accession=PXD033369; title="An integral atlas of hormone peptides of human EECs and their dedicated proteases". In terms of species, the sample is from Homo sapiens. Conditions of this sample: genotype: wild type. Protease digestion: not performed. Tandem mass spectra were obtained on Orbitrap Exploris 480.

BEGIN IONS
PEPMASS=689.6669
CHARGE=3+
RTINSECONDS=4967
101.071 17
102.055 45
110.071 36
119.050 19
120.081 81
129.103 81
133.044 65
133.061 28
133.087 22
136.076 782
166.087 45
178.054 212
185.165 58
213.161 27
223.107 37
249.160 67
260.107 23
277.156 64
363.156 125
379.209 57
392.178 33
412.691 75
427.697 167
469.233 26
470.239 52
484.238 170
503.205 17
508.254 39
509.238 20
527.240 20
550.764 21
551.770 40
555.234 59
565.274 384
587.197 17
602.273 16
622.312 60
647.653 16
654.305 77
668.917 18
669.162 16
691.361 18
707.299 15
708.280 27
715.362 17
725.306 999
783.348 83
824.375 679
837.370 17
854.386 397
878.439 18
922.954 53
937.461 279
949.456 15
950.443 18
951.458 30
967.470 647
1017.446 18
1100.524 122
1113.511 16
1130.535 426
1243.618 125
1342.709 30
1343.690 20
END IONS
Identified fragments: [(102.055, "imm E"), (110.071, "imm H"), (120.081, "imm F"), (133.044, "a1"), (136.076, "imm Y"), (166.087, "y1"), (185.165, "int(LV-CO)"), (213.161, "int(LV)"), (223.107, "y2"), (249.160, "int(LY-CO)"), (260.107, "int(VC(cam))"), (277.156, "int(LY)"), (363.156, "y6++"), (379.209, "y3"), (392.178, "b7++"), (412.691, "y7++"), (427.697, "b8++"), (469.233, "y8++"), (484.238, "b9++"), (503.205, "int(C(cam)GER)"), (508.254, "y4"), (527.240, "a5"), (550.764, "y9++"), (555.234, "b5"), (565.274, "y5"), (622.312, "b11++"), (654.305, "b6"), (707.299, "y6-H2O"), (708.280, "y6-NH3"), (725.306, "y6"), (783.348, "b7"), (824.375, "y7"), (854.386, "b8"), (922.954, "b16++"), (937.461, "y8"), (949.456, "b9-H2O"), (951.458, "b17++"), (967.470, "b9"), (1100.524, "y9"), (1130.535, "b10"), (1243.618, "b11")]
Likeliest peptide: C(cam)GSHLVEALYLVC(cam)GERGF, probability 0.99
Modifications: carbamidomethylation on C1 and carbamidomethylation on C13 | Elemental formula: C90H139N25O27S2 | Monoisotopic mass: 2065.9714 Da | Mass error: +3.6 ppm | Share of listed intensity explained: 90% | Backbone bonds with an ion: 13 of 17 | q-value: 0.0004 | Precursor neutral mass: 2065.979 Da | Residues whose order the peaks leave open: C1-L5